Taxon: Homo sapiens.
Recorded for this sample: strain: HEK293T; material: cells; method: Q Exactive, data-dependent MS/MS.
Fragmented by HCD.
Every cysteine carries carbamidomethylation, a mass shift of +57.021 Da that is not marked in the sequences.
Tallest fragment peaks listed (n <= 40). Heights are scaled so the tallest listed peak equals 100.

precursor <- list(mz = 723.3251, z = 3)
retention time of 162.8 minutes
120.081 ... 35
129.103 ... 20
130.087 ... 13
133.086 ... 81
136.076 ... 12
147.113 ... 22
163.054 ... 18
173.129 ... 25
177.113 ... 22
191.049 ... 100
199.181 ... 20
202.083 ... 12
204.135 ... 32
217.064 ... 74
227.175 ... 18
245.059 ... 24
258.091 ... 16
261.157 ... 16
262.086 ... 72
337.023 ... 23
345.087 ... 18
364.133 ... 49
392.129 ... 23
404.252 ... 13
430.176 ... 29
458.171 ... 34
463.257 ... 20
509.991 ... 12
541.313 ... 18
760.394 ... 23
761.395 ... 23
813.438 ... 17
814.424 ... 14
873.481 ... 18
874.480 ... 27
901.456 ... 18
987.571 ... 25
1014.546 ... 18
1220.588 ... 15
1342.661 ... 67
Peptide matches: {"[Carbamyl]-M[Oxidation]AFGGSSEPCALCSLHSIGK": "good"}
Calculated mass: 2166.9496 Da
Error: +1.8 ppm
Order taken from the database: F3-E8, P9-A11, C13-L15, S17-I18
Annotation: 191.049 b1 | 262.086 b2 | 1342.661 y12 | 120.081 F immonium | 458.171 int(EPCA) | 204.135 y2 | 147.113 y1 | 129.103 y1-H2O | 901.456 y8 | 1014.546 y9 | 541.313 y5 | 163.054 a1 | 130.087 y1-NH3 | 404.252 y4 | 202.083 int(GGS)